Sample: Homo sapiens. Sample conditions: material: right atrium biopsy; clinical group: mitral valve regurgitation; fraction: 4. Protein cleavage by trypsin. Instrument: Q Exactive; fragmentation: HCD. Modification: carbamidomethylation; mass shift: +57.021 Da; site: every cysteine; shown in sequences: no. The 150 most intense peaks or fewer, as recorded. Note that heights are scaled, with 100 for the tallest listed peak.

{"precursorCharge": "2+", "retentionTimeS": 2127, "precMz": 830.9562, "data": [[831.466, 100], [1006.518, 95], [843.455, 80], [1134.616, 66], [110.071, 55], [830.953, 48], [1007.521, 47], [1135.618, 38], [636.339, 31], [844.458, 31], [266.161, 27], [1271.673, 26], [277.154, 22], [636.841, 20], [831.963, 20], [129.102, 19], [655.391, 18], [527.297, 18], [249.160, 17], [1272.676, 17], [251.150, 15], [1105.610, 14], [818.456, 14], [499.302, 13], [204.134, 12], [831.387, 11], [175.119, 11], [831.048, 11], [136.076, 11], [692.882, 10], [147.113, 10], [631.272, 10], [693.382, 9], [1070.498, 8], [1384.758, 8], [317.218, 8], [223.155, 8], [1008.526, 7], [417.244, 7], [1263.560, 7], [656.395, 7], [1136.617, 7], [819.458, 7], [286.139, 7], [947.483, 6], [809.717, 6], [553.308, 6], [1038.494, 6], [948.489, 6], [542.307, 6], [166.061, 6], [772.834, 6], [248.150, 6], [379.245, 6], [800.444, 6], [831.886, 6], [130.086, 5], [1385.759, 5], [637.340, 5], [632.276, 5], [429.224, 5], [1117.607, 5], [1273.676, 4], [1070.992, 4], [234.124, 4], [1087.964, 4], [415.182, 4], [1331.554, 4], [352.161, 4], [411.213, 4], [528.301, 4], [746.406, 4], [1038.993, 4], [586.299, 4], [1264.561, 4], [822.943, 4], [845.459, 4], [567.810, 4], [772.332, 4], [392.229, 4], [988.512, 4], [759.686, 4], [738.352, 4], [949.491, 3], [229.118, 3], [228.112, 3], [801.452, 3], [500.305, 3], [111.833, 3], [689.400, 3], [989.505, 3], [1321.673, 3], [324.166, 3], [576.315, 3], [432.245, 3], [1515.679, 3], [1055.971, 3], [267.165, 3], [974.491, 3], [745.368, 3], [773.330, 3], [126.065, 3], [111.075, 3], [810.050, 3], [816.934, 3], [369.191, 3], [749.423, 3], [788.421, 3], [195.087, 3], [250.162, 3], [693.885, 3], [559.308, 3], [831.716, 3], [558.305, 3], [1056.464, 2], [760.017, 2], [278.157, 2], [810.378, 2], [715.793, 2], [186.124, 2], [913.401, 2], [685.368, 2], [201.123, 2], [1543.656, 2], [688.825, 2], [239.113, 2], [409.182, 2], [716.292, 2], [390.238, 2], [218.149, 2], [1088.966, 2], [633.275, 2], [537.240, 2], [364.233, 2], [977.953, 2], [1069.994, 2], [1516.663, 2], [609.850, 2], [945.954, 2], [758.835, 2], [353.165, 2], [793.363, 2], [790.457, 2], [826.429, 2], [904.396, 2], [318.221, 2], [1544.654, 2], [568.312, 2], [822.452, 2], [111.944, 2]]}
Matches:
#1 YIIHKYPSLELER (99%)
Chemical formula: C78H121N19O21 | Theoretical neutral mass: 1659.8984 Da | Mass error: -0.4 ppm | Backbone bonds with an ion: 9 of 12 | Source protein: Heterochromatin protein 1-binding protein 3 (HP1BP3, Q5SSJ5) | Location: 186-198 | Order not shown by the fragments: S8-E10, L11-E12
Peak assignments:
Imm-H	110.071
Imm-H+i	111.075
Imm-Y	136.076
y1	175.119
int. SL	201.123
int. IH-CO	223.155
a2	249.160
a2+i	250.162
int. IH	251.150
int. HK	266.161
int. HK+i	267.165
b2	277.154
b2+i	278.157
int. IIH	364.233
int. IHK	379.245
b3	390.238
y3	417.244
int. HKY	429.224
a4	499.302
a4+i	500.305
b4	527.297
b4+i	528.301
int. IHKY	542.307
y9(2+)	567.810
y9(2+)+i	568.312
y10(2+)	636.339
y10(2+)+i	636.841
y10(2+)+2i	637.340
b5	655.391
b5+i	656.395
y11(2+)	692.882
y11(2+)+i	693.382
y11(2+)+2i	693.885
y6	746.406
y12(2+)	749.423
a6	790.457
b6-H2O	800.444
b6-H2O+i	801.452
b6	818.456
b6+i	819.458
y7-NH3	826.429
precursor(2+)	830.953
y7	843.455
y7+i	844.458
y7+2i	845.459
y8-H2O	988.512
y8	1006.518
y8+i	1007.521
y8+2i	1008.526
y9	1134.616
y9+i	1135.618
y9+2i	1136.617
y10	1271.673
y10+i	1272.676
y10+2i	1273.676
y11	1384.758
y11+i	1385.759